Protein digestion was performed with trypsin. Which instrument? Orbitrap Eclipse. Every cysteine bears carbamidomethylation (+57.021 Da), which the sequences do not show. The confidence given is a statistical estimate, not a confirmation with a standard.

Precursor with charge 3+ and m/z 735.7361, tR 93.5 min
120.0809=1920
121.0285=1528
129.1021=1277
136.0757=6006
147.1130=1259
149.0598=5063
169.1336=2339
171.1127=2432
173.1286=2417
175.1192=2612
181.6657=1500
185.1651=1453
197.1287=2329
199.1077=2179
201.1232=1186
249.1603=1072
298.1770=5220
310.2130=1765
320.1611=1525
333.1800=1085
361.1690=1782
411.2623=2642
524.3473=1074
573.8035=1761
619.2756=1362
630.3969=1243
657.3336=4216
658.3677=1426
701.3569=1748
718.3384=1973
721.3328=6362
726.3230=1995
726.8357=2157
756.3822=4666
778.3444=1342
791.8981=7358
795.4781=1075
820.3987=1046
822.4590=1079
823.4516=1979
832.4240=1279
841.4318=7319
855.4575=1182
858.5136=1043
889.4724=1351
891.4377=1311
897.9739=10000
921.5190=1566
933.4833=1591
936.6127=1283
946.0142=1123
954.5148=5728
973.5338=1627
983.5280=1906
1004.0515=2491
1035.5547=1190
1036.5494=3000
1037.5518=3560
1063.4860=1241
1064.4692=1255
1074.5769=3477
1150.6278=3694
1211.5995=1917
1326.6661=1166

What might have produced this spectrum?
TPVILVAGQDHTDEVTGALLR
ID confidence: very high

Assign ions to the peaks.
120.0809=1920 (n/a)
121.0285=1528 (n/a)
129.1021=1277 (n/a)
136.0757=6006 (n/a)
147.1130=1259 (n/a)
149.0598=5063 (n/a)
169.1336=2339 (int PV-CO)
171.1127=2432 (a2)
173.1286=2417 (int VT-CO)
175.1192=2612 (y1)
181.6657=1500 (n/a)
185.1651=1453 (n/a)
197.1287=2329 (int PV)
199.1077=2179 (b2)
201.1232=1186 (int VT)
249.1603=1072 (n/a)
298.1770=5220 (b3)
310.2130=1765 (int PVI)
320.1611=1525 (n/a)
333.1800=1085 (n/a)
361.1690=1782 (n/a)
411.2623=2642 (b4)
524.3473=1074 (b5)
573.8035=1761 (n/a)
619.2756=1362 (n/a)
630.3969=1243 (y6)
657.3336=4216 (n/a)
658.3677=1426 (n/a)
701.3569=1748 (n/a)
718.3384=1973 (n/a)
721.3328=6362 (n/a)
726.3230=1995 (n/a)
726.8357=2157 (n/a)
756.3822=4666 (y14^2)
778.3444=1342 (n/a)
791.8981=7358 (y15^2)
795.4781=1075 (n/a)
820.3987=1046 (n/a)
822.4590=1079 (n/a)
823.4516=1979 (n/a)
832.4240=1279 (y16-H2O^2)
841.4318=7319 (y16^2)
855.4575=1182 (n/a)
858.5136=1043 (y8)
889.4724=1351 (y17-NH3^2)
891.4377=1311 (n/a)
897.9739=10000 (y17^2)
921.5190=1566 (n/a)
933.4833=1591 (n/a)
936.6127=1283 (n/a)
946.0142=1123 (y18-NH3^2)
954.5148=5728 (y18^2)
973.5338=1627 (y9)
983.5280=1906 (n/a)
1004.0515=2491 (y19^2)
1035.5547=1190 (n/a)
1036.5494=3000 (n/a)
1037.5518=3560 (n/a)
1063.4860=1241 (n/a)
1064.4692=1255 (n/a)
1074.5769=3477 (y10)
1150.6278=3694 (n/a)
1211.5995=1917 (n/a)
1326.6661=1166 (y12)
Probably mixed in: FSRPGLPVEYLQVPSASM(+15.99)GR, charge 3, m/z 736.38; its peaks: 658.3677 = b6; 721.3328 = y7; 820.3987 = y8; 983.5280 = b9